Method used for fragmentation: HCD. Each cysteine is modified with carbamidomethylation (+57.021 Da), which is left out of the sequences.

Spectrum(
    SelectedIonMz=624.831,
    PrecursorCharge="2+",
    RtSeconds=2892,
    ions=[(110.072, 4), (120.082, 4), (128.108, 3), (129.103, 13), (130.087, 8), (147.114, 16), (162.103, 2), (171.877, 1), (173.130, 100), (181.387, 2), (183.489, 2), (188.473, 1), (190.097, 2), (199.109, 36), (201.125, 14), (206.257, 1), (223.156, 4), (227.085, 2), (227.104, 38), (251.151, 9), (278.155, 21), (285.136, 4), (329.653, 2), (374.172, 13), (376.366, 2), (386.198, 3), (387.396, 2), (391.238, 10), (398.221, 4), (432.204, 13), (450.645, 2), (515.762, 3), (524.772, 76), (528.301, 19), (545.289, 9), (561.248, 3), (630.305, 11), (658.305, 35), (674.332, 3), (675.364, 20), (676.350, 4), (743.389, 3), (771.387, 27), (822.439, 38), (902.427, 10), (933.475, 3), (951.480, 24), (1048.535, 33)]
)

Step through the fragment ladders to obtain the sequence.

At charge 2+, a precursor m/z of 624.831 gives a neutral mass of 1247.647 Da.

y ladder, read from the C-terminal end, beginning with water plus a proton (19.018):
y1 147.114: +128.096 = K
y2 278.155: +131.041 = M
y3 391.238: +113.083 = L/I
y4 528.301: +137.063 = H
y5 675.364: +147.063 = F
y6 822.439: +147.075 = F
y7 951.480: +129.041 = E
y8 1048.535: +97.055 = P
Beyond the last y ion, up to the whole peptide (MH+): 200.12 = possibly L/I + S, or T + V

What the steps support is {200.12}PEFFHLMK; they leave the rest open. Read L as L or I.

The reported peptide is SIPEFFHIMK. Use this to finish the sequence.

- SI: calculated 200.116, observed 200.12
Peptide mass: 1247.637 Da (calculated).

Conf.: high
Ions assigned:
| m/z | ion |
|---|---|
| 147.11 | y1 |
| 278.16 | y2 |
| 391.24 | y3 |
| 528.30 | y4 |
| 675.36 | y5 |
| 822.44 | y6 |
| 951.48 | y7 |
| 1048.54 | y8 |
| 524.77 | y8²⁺ |
| 201.13 | b2 |
| 129.10 | y1-H2O |
| 130.09 | y1-NH3 |
| 933.48 | y7-H2O |
| 515.76 | y8-H2O²⁺ |
| 173.13 | a2 |
| 199.11 | PE-CO internal |
| 223.16 | HI-CO internal |
| 227.10 | PE internal |
| 251.15 | HI internal |
| 285.14 | FH internal |
| 374.17 | PEF internal |
| 398.22 | FHI internal |
| 432.20 | FFH internal |
| 545.29 | FFHI internal |
| 561.25 | EFFH internal |
| 658.31 | PEFFH internal |
| 771.39 | PEFFHI internal |
| 110.07 | imm. H |
| 120.08 | imm. F |